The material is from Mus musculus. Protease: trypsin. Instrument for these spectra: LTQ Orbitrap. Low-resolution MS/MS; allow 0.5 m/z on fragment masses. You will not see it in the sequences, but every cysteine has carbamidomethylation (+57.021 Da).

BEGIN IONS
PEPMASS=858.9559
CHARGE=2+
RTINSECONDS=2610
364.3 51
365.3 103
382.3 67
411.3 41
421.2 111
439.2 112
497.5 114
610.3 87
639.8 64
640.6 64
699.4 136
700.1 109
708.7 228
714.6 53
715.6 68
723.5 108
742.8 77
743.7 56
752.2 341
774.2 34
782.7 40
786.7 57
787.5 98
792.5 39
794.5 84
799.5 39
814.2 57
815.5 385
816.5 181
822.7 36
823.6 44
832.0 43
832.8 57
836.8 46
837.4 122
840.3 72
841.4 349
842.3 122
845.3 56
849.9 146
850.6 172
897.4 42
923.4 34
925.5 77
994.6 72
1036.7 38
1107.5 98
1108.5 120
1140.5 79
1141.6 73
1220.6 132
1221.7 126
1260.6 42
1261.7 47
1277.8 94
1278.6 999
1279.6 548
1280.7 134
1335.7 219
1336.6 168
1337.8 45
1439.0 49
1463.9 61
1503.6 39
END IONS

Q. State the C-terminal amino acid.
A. The residue is lysine (K).

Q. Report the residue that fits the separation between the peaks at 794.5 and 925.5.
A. Subtraction gives 131.0, which matches the residue mass of methionine (M) (131.0).

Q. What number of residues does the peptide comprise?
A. It has 15 residues.

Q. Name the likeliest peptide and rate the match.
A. TLSHPQQMALLDQTK(+6)
Certainty: 99%

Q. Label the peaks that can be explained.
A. 364.3 [y3-H2O], 365.3 [y3-NH3], 382.3 [y3], 411.3 [a4], 421.2 [b4-H2O], 439.2 [b4], 610.3 [y5], 639.8 [y11^2], 699.4 [y12-H2O^2], 723.5 [y6], 752.2 [y13^2], 792.5 [b7], 794.5 [y7], 799.5 [y14-H2O^2], 849.9 [precursor-H2O^2], 923.4 [b8], 925.5 [y8], 994.6 [b9], 1036.7 [y9-NH3], 1107.5 [b10], 1220.6 [b11], 1221.7 [b11 isotope], 1261.7 [y11-NH3], 1278.6 [y11], 1279.6 [y11 isotope], 1335.7 [b12], 1336.6 [b12 isotope], 1463.9 [b13]

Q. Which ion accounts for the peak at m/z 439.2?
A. The signal at m/z 439.2 corresponds to b4, namely the first 4 residues (TLSH), charge 1+.

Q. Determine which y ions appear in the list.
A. y3, y5, y6, y7, y8, y11 and y13.

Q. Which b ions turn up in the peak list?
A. b4, b7, b8, b9, b10, b11, b12 and b13.